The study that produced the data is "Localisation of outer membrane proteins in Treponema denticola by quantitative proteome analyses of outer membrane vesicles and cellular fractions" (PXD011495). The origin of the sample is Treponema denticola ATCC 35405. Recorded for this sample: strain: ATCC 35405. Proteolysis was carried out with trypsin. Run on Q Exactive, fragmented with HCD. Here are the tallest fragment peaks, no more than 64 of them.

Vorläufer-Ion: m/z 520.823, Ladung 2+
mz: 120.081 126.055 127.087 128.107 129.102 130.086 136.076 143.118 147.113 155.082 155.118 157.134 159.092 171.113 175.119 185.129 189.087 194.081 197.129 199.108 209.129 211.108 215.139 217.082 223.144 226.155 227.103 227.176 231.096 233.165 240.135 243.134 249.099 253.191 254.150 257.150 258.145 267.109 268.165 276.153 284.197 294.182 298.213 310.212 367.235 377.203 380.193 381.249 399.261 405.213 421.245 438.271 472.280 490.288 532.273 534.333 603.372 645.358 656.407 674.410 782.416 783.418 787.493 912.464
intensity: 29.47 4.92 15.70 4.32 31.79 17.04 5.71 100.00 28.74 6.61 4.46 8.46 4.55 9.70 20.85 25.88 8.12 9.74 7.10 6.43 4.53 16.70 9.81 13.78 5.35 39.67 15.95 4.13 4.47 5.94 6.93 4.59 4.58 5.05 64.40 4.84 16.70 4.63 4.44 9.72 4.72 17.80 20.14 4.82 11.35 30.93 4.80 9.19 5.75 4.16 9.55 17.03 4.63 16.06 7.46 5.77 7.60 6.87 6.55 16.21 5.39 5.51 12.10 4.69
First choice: [+26.0157]-VQIALLTEK (confidence 90%)
Modified residues: an acetaldehyde adduct on the N-terminus
Monoisotopic mass: 1039.6277 Da
Explained intensity: 44%
Bond coverage: 7 of 8
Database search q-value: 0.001
Assignments: {"y1": 147.113, "y2": 276.153, "y3": 377.203, "y4": 490.288, "y5": 603.372, "y6": 674.410, "y7": 787.493, "b2": 254.150, "b3": 367.235, "b4": 438.271, "y1-H2O": 129.102, "y1-NH3": 130.086, "y2-H2O": 258.145, "y4-H2O": 472.280, "b4-NH3": 421.245, "b5-NH3": 534.333, "a2": 226.155, "IAL internal": 298.213, "ALLT internal": 399.261}